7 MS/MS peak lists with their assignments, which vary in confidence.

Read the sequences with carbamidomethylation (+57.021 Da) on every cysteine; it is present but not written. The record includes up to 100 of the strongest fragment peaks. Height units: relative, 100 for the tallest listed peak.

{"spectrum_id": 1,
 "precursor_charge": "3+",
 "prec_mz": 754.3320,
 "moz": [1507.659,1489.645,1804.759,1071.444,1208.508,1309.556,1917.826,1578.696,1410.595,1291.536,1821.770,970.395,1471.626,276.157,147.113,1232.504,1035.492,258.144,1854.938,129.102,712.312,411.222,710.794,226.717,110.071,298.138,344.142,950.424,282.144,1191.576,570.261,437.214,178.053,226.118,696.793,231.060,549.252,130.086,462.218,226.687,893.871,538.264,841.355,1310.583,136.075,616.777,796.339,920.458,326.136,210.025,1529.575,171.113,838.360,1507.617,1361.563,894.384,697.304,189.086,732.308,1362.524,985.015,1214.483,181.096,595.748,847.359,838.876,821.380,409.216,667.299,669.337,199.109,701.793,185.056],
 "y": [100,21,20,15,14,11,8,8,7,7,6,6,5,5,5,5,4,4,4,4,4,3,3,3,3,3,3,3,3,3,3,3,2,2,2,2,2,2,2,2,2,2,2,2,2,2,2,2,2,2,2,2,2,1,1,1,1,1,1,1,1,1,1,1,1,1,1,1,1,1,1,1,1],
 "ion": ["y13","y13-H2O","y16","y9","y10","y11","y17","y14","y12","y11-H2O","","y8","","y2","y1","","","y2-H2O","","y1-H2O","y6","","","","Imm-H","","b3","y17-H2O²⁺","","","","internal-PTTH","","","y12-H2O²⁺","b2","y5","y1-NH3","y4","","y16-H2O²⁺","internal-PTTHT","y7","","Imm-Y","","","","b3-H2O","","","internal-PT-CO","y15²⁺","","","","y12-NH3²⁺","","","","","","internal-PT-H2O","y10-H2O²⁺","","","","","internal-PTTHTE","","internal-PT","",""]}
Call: DDIIEN[-17.0265]APTTHTEEYSGEEK
Conf.: more likely than not

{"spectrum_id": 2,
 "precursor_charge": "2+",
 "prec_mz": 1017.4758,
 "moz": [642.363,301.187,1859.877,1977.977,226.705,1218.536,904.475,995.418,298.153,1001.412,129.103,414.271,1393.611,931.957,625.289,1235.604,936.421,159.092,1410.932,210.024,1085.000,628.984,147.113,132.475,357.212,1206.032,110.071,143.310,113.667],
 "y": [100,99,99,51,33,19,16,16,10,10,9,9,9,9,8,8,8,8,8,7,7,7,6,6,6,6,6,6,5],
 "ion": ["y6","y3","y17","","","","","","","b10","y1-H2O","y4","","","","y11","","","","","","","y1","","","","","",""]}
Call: SSPLGQNDN[+0.9840]SEYVPMLPGK
Conf.: more likely than not
Could also be: SSPLGQN[+0.9840]DNSEYVPMLPGK (less likely)
The fragments leave the site open.

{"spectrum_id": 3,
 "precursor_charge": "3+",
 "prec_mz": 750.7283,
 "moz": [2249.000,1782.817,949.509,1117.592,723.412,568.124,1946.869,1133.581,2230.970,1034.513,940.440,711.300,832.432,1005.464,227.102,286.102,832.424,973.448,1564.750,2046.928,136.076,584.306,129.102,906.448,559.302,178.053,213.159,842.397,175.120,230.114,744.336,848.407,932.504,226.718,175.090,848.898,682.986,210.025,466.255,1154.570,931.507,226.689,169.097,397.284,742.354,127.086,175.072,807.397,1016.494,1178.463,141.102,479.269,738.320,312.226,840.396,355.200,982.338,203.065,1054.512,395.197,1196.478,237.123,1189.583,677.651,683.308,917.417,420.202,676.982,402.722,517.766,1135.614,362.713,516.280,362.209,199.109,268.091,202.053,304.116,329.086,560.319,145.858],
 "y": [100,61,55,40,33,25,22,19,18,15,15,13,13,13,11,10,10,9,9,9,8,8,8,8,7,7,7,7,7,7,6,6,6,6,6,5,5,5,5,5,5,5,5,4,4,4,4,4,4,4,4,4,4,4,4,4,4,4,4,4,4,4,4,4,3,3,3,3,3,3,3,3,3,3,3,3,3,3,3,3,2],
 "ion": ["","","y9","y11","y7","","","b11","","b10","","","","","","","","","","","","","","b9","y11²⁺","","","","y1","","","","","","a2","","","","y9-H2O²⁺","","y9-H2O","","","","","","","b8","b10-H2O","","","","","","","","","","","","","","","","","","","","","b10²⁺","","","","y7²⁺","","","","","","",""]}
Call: AMPAEHVAVQVPAPEPTPGPVR
Conf.: highly likely
Matched intensity: 28%
Specificity: one end was not made by the enzyme
Order not fixed by the main ion series: A1-A8, P12-A13, P14-E15, P16-V21

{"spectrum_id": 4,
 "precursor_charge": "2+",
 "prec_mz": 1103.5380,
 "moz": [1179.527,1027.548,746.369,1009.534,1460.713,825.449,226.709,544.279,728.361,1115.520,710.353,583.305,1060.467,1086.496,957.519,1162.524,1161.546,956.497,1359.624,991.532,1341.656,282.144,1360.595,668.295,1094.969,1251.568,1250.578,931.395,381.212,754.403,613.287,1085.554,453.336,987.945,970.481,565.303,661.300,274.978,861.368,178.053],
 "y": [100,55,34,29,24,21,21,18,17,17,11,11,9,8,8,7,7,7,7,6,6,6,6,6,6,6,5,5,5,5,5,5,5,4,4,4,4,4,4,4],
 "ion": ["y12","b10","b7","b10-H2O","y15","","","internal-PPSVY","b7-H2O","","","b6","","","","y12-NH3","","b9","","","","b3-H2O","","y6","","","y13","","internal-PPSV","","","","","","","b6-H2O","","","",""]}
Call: TTPPSVYPLAPGSAAQTNSM[+15.9949]VT
Conf.: about even

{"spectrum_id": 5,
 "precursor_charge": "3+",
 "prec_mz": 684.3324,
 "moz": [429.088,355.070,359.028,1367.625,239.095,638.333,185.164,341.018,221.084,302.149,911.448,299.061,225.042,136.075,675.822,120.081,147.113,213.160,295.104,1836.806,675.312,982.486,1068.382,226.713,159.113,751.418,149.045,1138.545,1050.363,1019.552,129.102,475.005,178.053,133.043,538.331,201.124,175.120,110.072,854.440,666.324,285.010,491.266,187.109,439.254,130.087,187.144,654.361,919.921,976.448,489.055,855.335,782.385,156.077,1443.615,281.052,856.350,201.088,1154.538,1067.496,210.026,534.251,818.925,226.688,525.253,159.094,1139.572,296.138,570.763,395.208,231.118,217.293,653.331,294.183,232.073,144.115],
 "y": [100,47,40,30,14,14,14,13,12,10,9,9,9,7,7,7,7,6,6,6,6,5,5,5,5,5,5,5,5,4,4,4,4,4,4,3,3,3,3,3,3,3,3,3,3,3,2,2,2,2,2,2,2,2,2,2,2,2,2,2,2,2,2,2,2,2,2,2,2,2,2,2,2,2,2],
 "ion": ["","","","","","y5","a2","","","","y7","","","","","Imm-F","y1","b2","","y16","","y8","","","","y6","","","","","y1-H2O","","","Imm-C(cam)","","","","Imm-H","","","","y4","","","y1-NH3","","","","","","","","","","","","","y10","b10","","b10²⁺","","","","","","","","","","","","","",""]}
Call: VLTGHVCQGDACIFCALK with an M+2 precursor
Conf.: highly likely
Matched intensity: 18%
Order not fixed by the main ion series: V1-L2, T3-Q8, G9-D10, C15-L17

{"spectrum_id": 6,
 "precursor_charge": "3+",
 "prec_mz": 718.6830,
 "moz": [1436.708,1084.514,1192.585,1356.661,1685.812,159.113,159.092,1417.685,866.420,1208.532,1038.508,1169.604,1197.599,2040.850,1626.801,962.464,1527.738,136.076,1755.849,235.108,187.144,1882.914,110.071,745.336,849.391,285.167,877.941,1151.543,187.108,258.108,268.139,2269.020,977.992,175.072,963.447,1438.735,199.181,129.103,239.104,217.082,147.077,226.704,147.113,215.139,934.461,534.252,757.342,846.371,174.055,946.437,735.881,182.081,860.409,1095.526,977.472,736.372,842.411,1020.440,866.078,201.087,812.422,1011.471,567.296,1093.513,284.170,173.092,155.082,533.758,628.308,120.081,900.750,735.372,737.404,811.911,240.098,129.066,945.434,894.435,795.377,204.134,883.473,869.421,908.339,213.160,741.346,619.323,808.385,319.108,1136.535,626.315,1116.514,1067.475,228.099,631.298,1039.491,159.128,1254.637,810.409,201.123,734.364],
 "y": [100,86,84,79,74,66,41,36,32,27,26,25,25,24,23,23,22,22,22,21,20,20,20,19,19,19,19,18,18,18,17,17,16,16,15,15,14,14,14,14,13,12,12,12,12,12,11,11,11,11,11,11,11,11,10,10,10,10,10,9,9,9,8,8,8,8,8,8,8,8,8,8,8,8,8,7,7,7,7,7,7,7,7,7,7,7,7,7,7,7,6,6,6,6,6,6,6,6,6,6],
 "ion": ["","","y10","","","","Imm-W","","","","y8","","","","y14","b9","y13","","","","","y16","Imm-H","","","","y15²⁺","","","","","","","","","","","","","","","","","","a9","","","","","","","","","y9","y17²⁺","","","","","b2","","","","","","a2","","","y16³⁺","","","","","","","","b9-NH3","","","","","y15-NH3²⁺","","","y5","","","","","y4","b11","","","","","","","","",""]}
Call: AEAQQVEALPGPSLDQWHR, carrying a sodium ion in place of a proton (+21.982 Da) at an undetermined site
Conf.: highly likely

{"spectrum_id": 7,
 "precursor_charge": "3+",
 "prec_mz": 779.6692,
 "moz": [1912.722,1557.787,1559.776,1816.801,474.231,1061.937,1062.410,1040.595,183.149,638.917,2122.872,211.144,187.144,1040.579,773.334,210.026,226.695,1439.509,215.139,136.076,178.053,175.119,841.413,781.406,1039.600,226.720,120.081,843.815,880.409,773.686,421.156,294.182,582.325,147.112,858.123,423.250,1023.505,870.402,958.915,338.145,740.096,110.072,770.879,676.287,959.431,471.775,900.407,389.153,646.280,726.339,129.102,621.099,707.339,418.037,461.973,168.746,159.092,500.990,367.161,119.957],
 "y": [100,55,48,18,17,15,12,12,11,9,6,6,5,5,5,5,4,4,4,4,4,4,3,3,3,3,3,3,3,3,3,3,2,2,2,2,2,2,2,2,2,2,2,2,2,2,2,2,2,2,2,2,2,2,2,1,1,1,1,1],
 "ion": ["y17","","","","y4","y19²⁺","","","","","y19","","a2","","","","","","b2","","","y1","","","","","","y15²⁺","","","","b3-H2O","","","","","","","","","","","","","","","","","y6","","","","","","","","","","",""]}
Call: LTPLPEDNSMNVDQDGDPSDR with a sodium ion in place of a proton (+21.982 Da) (unlocalised)
Conf.: about even

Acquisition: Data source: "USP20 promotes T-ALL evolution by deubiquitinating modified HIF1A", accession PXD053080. Source organism: Homo sapiens. Protease for the digest: trypsin. Data were collected on Orbitrap Exploris 480. Note that fragments of known charge are reported as if singly charged.